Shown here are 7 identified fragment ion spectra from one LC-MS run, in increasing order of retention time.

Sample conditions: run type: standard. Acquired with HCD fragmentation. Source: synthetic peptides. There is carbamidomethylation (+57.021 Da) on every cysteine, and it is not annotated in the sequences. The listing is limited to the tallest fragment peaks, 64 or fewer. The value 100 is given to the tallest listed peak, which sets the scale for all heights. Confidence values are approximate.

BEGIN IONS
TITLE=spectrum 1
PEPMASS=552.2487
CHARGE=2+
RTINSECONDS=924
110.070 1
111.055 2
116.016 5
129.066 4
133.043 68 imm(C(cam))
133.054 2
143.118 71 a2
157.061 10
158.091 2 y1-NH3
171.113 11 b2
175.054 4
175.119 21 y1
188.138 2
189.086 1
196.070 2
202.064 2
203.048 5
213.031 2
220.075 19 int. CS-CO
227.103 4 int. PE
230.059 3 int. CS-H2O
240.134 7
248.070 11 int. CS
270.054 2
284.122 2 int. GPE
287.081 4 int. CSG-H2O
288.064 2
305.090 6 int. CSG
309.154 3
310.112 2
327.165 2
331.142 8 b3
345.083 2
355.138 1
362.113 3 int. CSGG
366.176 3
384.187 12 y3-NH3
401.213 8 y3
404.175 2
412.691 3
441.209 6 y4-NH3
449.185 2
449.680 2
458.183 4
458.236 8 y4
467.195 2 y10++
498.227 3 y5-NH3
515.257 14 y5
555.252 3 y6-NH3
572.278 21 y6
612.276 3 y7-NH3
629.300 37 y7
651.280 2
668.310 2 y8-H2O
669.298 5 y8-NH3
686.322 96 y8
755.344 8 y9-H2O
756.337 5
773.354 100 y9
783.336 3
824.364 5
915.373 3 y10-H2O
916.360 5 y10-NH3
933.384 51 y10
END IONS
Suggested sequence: GICSGGGGGPER, 0.99
Theoretical neutral mass: 1102.4826 Da; Precursor mass error: +0.3 ppm; Explained intensity: 87%; Neutral mass: 1102.483 Da

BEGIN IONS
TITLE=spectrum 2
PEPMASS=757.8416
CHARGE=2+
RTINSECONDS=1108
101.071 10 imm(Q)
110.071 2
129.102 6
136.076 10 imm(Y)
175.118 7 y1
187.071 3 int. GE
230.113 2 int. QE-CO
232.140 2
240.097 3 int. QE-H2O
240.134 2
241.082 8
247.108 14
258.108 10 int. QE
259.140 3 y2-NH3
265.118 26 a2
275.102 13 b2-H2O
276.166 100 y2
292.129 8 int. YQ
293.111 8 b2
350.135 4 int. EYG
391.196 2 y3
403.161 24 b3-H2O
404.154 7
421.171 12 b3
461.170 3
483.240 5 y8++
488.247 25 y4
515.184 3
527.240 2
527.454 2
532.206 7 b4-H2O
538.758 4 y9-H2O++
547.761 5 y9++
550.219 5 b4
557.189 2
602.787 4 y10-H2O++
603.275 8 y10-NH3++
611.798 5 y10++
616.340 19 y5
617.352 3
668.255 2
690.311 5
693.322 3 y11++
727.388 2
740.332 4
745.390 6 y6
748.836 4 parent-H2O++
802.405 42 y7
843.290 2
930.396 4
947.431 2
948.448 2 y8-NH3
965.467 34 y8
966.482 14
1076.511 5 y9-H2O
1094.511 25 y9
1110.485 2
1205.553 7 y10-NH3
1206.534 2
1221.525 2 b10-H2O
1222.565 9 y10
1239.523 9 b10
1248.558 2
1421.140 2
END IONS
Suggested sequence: EYQEYGEKPDTR, 0.99
Theoretical neutral mass: 1513.6685 Da; Precursor mass error: +0.1 ppm; Explained intensity: 83%; Neutral mass: 1513.669 Da

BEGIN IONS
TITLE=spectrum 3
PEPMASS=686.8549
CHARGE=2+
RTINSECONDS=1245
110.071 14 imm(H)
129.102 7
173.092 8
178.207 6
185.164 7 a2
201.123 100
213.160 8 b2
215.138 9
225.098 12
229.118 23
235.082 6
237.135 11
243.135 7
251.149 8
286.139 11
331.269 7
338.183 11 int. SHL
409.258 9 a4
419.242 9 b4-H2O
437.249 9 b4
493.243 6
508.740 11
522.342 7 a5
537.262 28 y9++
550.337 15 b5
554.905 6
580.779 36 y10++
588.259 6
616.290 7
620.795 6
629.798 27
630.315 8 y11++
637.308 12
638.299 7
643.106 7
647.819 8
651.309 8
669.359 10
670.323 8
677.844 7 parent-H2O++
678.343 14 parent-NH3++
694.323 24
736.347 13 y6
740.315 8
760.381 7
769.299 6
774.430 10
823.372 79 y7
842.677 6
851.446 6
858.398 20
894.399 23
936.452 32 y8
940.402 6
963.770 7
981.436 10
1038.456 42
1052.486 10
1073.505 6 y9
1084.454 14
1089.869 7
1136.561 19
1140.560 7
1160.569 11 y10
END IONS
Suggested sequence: LVSHLSTCATQR, 0.99
Theoretical neutral mass: 1371.6929 Da; Precursor mass error: +1.7 ppm; Explained intensity: 36%; Neutral mass: 1371.695 Da

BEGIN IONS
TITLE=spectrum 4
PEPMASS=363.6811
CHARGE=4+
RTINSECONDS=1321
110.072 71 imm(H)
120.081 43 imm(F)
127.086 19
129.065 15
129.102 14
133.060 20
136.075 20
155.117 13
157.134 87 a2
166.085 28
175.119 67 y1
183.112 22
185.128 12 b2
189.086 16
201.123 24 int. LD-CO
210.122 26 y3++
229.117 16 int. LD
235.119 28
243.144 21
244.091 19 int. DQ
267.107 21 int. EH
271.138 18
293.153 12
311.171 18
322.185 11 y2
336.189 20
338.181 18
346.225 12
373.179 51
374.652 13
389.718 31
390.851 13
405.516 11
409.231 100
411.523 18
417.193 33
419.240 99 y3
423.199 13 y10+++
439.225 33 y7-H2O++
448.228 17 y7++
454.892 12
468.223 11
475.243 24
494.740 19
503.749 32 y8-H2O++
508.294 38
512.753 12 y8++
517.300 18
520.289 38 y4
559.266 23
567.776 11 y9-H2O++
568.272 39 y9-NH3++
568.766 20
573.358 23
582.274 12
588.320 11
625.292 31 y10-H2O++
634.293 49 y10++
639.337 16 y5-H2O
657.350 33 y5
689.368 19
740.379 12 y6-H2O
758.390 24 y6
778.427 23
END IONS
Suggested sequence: ALDQEHTHTPFR, 0.99
Theoretical neutral mass: 1450.6953 Da; Precursor mass error: -0.0 ppm; Explained intensity: 50%; Neutral mass: 1450.695 Da

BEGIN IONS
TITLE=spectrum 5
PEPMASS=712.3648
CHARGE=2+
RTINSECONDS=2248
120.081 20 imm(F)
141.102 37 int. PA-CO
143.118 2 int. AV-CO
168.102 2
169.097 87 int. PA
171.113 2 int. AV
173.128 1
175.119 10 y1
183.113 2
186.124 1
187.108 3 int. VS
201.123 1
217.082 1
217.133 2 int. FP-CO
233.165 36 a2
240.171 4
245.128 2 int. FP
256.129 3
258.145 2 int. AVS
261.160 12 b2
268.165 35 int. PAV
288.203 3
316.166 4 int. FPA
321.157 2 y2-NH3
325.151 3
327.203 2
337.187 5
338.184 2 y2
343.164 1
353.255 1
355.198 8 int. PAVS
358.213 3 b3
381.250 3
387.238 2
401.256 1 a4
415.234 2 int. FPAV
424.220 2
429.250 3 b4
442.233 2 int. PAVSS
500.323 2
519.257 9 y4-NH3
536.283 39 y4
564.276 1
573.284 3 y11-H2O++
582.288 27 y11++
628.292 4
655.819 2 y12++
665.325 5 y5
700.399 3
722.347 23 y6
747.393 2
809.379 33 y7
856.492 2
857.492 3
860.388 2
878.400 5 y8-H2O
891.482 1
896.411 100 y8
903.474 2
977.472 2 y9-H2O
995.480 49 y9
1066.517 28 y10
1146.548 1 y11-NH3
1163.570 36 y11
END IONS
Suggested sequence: LFPAVSSGEPTYR, 0.99
Theoretical neutral mass: 1422.7143 Da; Precursor mass error: +0.5 ppm; Explained intensity: 91%; Neutral mass: 1422.715 Da

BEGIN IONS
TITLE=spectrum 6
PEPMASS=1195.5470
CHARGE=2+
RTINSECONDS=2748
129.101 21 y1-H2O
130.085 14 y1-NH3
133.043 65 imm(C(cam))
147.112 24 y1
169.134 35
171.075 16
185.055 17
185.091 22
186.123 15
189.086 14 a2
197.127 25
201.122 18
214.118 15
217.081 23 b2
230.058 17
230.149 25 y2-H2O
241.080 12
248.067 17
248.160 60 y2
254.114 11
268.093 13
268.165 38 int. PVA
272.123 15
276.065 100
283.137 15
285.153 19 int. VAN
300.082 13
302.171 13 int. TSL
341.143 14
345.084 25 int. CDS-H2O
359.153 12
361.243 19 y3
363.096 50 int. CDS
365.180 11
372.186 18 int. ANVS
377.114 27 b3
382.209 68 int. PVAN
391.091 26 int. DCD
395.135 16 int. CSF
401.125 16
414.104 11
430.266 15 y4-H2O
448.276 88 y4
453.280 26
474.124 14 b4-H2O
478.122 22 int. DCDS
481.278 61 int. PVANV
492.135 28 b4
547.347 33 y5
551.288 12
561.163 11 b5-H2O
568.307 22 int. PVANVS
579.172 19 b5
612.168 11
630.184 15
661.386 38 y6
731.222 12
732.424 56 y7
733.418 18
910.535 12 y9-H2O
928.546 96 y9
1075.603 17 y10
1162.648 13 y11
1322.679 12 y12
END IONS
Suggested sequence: TDCDSSTTSLCSFPVANVSLTK, 0.99
Theoretical neutral mass: 2389.0777 Da; Precursor mass error: +0.7 ppm; Explained intensity: 68%; Neutral mass: 2389.079 Da

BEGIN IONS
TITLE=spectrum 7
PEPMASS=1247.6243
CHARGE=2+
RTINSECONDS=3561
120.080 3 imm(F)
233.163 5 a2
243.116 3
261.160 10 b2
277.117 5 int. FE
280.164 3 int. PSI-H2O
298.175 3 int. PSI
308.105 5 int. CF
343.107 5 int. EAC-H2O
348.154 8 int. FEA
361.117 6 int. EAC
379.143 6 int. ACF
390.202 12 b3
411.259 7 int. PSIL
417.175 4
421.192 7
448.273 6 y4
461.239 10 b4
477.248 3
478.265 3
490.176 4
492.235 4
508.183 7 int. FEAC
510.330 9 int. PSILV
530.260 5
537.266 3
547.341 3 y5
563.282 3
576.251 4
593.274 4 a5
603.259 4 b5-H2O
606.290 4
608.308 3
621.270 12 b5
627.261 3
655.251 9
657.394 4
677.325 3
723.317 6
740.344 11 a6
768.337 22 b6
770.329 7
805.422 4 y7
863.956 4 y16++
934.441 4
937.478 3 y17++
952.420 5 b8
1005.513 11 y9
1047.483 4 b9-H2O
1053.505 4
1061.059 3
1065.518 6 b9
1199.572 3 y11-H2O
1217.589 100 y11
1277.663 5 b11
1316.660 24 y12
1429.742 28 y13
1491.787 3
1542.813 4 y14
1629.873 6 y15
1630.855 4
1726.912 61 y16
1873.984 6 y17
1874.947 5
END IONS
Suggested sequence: IFEACFPSILVPDAEEEVTSLK, 0.99
Theoretical neutral mass: 2493.2349 Da; Precursor mass error: -0.3 ppm; Explained intensity: 81%; Neutral mass: 2493.234 Da